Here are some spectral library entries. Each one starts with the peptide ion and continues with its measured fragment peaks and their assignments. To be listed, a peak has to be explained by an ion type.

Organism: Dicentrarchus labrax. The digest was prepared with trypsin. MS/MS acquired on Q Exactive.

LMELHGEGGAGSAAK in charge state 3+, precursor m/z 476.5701
  mz[110.072]=100 immonium H
  mz[804.384]=92 y10
  mz[217.137]=64 a2
  mz[471.225]=45 y11^2
  mz[129.102]=45 y1-H2O
  mz[147.113]=35 y1
  mz[618.320]=33 y8
  mz[657.809]=26 y14^2
  mz[130.086]=25 y1-NH3
  mz[218.150]=23 y2
  mz[261.090]=23 ME internal
  mz[251.150]=18 LH internal
  mz[941.445]=18 y11
  mz[433.240]=17 y5
  mz[380.193]=16 ELH internal
  mz[583.285]=15 y13-H2O^2
  mz[104.053]=15 immonium M
  mz[747.361]=15 y9
  mz[289.187]=13 y3
  mz[195.088]=13 HG internal
  mz[362.183]=12 ELH-H2O internal
  mz[592.288]=9 y13^2
  mz[527.767]=9 y12^2
  mz[223.155]=9 LH-CO internal
  mz[504.278]=8 y6
  mz[245.132]=8 b2
  mz[376.219]=8 y4
  mz[511.232]=7 MELH internal
ID confidence: 99%